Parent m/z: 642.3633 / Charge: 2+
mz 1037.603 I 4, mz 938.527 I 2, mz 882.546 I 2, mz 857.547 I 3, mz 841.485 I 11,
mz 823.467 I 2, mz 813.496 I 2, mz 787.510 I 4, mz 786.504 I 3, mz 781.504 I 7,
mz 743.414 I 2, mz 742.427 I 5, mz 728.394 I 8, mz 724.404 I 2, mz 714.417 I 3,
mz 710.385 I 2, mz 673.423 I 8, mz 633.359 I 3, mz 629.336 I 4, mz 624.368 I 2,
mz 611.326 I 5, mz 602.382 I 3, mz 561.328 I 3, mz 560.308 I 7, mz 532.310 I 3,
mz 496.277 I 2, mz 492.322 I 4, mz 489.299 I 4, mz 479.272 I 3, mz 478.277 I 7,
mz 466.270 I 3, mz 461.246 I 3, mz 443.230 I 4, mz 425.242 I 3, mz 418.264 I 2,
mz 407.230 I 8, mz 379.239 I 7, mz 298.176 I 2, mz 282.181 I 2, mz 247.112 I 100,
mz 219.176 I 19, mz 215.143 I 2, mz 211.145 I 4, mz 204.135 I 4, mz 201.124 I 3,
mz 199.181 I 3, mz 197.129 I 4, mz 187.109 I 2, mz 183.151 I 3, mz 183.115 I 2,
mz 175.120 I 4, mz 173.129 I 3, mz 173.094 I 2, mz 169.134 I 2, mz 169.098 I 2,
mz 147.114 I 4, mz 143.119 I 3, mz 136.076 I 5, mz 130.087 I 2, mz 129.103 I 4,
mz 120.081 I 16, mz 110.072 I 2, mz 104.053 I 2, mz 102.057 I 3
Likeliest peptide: LPAPLSYVPVPM - confident
Modified residues: none; Formula: C62H98N12O15S; Matched intensity: 55%; Bond coverage: 8 of 11; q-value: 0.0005; From protein: UDP-glucuronosyltransferase 2A3 (UGT2A3, Q6UWM9); Location: 185-196; Termini: one end was not made by the enzyme; Stretches of unproven order: L1-P2, S6-Y7, P11-M12
Peak identities:
- immonium M, 104.053
- immonium Y, 136.076
- internal PA, 169.098
- internal VP-CO, 169.134
- internal LS-CO, 173.129
- internal LS-H2O, 183.115
- a2, 183.151
- internal VP, 197.129
- internal LS, 201.124
- b2, 211.145
- y2, 247.112
- b3, 282.181
- internal PLS, 298.176
- b4, 379.239
- y4, 443.230
- internal PAPLS, 466.270
- b5, 492.322
- internal PLSYV, 560.308
- internal PAPLSY, 629.336
- prec-H2O 2+, 633.359
- a7, 714.417
- b7-H2O, 724.404
- b7, 742.427
- b8-H2O, 823.467
- b8, 841.485
- b9, 938.527
- b10, 1037.603

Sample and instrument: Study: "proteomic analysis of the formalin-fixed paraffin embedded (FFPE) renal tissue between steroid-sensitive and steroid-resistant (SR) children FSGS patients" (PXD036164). This one is from Homo sapiens. Sample conditions: material: kidney biopsy, formalin-fixed paraffin-embedded; clinical group: focal segmental glomerulosclerosis (children). The peptides result from digestion with trypsin. The fragmentation method was HCD, and the measurements were made on Q Exactive HF.